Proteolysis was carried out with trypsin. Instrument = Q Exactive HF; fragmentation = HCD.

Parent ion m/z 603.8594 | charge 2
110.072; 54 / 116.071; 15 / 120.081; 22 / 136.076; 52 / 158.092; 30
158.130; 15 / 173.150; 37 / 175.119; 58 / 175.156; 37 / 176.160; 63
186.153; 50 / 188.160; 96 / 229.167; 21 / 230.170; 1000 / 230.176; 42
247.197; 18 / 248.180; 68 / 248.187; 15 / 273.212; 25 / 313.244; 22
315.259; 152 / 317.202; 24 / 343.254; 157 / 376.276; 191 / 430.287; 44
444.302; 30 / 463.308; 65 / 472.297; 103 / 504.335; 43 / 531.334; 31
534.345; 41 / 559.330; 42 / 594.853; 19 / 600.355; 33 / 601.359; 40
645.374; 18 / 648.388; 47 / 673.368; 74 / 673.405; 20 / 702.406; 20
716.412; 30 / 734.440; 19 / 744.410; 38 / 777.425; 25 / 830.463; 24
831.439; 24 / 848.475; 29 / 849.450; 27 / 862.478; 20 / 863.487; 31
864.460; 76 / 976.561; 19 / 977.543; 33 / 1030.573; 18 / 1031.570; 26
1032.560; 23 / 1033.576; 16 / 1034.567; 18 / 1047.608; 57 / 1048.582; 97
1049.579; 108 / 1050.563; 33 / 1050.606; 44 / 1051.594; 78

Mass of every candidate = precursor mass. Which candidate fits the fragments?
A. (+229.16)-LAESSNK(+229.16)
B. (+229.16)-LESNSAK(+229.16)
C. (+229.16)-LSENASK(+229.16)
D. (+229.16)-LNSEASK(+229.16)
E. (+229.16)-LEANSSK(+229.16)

(+229.16)-LSENASK(+229.16), listed as C.

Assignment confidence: almost certain, 99%
Identified fragments:
intact tag 230.17
a1 315.26
b1 343.25
y1 376.28
b2 430.29
y2 463.31
a3 531.33
y3 534.35
b3 559.33
precursor-H2O^2+ 594.85
a4 645.37
y4 648.39
b4 673.37
a5 716.41
b5 744.41
y5 777.43
b6 831.44
y6 864.46